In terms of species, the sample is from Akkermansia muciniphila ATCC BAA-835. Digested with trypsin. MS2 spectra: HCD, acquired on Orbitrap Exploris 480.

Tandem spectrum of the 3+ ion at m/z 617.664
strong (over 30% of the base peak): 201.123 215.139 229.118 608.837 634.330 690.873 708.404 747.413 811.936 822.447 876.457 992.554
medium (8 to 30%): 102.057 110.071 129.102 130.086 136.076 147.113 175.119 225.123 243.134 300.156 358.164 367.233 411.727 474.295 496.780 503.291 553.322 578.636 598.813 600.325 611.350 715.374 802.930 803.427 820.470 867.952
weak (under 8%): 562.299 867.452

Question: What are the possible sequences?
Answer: {"VEELLASKYRTEAWR": "very high, 99%"}

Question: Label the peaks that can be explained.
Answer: 811.94 is y13^2+ | 690.87 is y11^2+ | 634.33 is y10^2+ | 876.46 is y14^2+ | 747.41 is y12^2+ | 229.12 is b2 | 201.12 is a2 | 598.81 is y9^2+ | 358.16 is b3 | 803.43 is y13-NH3^2+ | 136.08 is Imm-Y | 867.95 is y14-NH3^2+ | 175.12 is y1 | 102.06 is Imm-E | 802.93 is y13-H2O^2+ | 867.45 is y14-H2O^2+
Looks chimeric with: ELGLNPHDIVK, 2+, precursor 617.84. Ions: 147.11 is y1 | 243.13 is b2 | 300.16 is b3 | 474.30 is y4 | 611.35 is y5 | 708.40 is y6 | 822.45 is y7 | 992.55 is y9